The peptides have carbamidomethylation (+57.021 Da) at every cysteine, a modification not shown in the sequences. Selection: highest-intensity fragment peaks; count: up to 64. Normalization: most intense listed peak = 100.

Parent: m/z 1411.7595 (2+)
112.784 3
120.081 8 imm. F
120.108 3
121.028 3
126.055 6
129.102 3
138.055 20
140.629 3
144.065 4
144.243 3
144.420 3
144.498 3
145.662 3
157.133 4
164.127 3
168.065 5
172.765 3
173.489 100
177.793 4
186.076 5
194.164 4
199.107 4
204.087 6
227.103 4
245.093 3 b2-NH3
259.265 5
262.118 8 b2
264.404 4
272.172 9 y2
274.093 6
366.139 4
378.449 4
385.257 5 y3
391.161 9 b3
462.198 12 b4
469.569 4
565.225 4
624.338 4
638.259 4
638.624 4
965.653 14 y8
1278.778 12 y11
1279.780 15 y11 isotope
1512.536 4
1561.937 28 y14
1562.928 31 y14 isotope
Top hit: NFEALTQAEAWPSVPTDLLQLLLPR 90%
PTMs: none
Chemical formula: C130H204N32O38
Monoisotopic mass: 2821.5014 Da
Precursor mass error: +1.1 ppm
Share of listed intensity explained: 39%
Bond coverage: 8 of 24
From protein: Galectin-3-binding protein (LGALS3BP, Q08380)
Stretches of unproven order: N1-F2, L5-W11, P12-V14, P15-D17, L18-L22, P24-R25

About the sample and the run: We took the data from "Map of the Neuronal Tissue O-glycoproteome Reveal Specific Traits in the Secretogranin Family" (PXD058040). Species of origin: Homo sapiens. Sample conditions: strain: SH-SY5Y; material: conditioned culture medium (secretome); genotype: wild type; medium: serum-free RPMI. Cleaved with trypsin. Fragmentation was carried out by HCD, with Orbitrap Fusion as the instrument.